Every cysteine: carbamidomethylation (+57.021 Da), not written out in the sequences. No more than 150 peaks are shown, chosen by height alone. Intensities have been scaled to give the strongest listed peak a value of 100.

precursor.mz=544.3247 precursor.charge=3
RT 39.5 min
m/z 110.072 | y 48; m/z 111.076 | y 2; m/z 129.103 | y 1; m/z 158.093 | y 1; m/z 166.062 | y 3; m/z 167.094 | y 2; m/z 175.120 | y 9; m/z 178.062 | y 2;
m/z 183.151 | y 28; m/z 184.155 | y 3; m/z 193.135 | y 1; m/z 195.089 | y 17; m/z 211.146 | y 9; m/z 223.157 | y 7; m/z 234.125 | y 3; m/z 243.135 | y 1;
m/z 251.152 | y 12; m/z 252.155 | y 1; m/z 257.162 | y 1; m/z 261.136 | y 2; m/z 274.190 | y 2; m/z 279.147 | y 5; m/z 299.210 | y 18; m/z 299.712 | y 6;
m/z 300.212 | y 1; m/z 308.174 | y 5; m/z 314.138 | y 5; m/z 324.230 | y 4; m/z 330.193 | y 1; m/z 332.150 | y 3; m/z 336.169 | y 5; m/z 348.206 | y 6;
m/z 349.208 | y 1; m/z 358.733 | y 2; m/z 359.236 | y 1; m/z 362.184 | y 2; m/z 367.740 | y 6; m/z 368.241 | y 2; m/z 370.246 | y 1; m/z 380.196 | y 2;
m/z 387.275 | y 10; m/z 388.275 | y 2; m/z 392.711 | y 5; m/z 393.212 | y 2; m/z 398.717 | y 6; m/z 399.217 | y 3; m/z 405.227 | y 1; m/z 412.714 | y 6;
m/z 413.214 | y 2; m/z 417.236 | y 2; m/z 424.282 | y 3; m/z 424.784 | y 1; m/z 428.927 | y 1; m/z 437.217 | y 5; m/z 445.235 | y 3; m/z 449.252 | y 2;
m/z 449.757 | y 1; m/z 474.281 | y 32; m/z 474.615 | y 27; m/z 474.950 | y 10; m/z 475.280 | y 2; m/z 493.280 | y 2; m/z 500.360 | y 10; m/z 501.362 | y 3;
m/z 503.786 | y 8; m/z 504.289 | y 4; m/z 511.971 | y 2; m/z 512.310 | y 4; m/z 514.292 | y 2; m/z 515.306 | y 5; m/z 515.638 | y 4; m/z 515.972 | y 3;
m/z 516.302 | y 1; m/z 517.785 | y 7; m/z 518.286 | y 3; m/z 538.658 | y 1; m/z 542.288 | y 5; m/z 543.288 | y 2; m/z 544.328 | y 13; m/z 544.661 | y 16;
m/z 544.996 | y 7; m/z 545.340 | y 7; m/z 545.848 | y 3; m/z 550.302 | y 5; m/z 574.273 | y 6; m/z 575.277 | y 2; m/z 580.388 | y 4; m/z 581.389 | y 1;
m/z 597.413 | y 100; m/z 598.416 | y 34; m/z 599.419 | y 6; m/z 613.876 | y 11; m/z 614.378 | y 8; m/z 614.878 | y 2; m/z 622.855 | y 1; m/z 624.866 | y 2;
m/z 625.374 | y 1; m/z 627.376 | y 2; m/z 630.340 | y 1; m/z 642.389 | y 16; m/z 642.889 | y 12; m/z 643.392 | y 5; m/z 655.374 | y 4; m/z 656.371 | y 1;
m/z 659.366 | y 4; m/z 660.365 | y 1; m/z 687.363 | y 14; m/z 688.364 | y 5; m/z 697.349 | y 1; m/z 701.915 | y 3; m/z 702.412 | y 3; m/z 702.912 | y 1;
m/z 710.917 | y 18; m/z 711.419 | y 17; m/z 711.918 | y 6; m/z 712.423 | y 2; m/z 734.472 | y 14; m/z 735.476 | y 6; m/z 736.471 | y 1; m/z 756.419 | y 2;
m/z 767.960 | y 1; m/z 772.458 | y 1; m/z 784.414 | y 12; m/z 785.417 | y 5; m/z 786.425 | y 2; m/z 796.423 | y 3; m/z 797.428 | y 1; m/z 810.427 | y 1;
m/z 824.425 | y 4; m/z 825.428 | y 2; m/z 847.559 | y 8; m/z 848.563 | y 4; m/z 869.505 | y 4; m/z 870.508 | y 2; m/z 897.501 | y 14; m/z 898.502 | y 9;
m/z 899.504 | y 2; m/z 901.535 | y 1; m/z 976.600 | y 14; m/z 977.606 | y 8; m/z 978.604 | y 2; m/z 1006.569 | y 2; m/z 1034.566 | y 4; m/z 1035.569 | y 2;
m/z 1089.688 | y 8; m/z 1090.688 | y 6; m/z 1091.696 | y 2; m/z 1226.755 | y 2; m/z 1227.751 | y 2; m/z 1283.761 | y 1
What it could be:
  PIHGHIELHPLLVR 0.99
Formula: C76H123N23O17
Precursor mass error: +3.4 ppm
Cleavages seen: 12 of 13
Protein's organism: Homo sapiens
Order not shown by the fragments: P1-I2
Assigned peaks: y5+ 597.413; imm. H 110.072; y5+ isotope 598.416; y12+++ 474.281; a2+ 183.151; y12+++ isotope 474.615; y12++ 710.917; y5++ 299.210; y12++ isotope 711.419; internal-HG 195.089; precursor+++ isotope 544.661; y11++ 642.389; b8+ 897.501; y6+ 734.472; y8+ 976.600; precursor+++ 544.328; b7+ 784.414; y11++ isotope 642.889; internal-IH 251.152; y10++ 613.876; y4+ 500.360; y12+++ 2nd isotope 474.950; y3+ 387.275; y1+ 175.120; b2+ 211.146; b8+ isotope 898.502; y9+ 1089.688; y10++ isotope 614.378; y8+ isotope 977.606; y7+ 847.559; internal-IH-CO 223.157; precursor+++ 2nd isotope 544.996; b9++ 517.785; y5++ isotope 299.712; y12++ 2nd isotope 711.918; y6++ 367.740; y6+ isotope 735.476; y9+ isotope 1090.688; y5+ 2nd isotope 599.419; b3+ 348.206; internal-IHG 308.174; b5+ 542.288; b7+ isotope 785.417; b7++ 392.711; y11++ 2nd isotope 643.392; internal-GHIE 437.217; b6+ 655.374; y5-NH3+ 580.388; y7+ isotope 848.563; internal-PLL 324.230; a8+ 869.505; b9+ 1034.566; y4+ isotope 501.362; y7++ 424.282; internal-IHGH 445.235; y12-H2O++ isotope 702.412; a2+ isotope 184.155; b9++ isotope 518.286; y12-H2O++ 701.915; internal-HGH 332.150; internal-HIE 380.196; b8+ 2nd isotope 899.504; y2+ 274.190; internal-HG-CO 167.094; b9+ isotope 1035.569; y10++ 2nd isotope 614.878; y6++ isotope 368.241; y8+ 2nd isotope 978.604; a5+ 514.292; y10+ 1226.755; internal-HIE-H2O 362.184; b7++ isotope 393.212; imm. H isotope 111.076; y12++ 3rd isotope 712.423; b8++ 449.252; internal-HIEL 493.280; b5+ isotope 543.288; y12+++ 3rd isotope 475.280; y10+ isotope 1227.751; y9+ 2nd isotope 1091.696; a9+ 1006.569; a6+ 627.376; a8+ isotope 870.508; y3+ isotope 388.275; b7+ 2nd isotope 786.425; a7+ 756.419; y7++ isotope 424.784; internal-IE 243.135; b4+ 405.227; y2-NH3+ 257.162; b11++ 622.855; y11+ 1283.761; b2-H2O+ 193.135; b3+ isotope 349.208; b3-H2O+ 330.193; y5++ 2nd isotope 300.212; internal-IH isotope 252.155; b6+ isotope 656.371; y1-NH3+ 158.093; y3-NH3+ 370.246; b8++ isotope 449.757; y12-H2O++ 2nd isotope 702.912; y5-NH3+ isotope 581.389

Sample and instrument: Organism: Homo sapiens. Fragmented by HCD.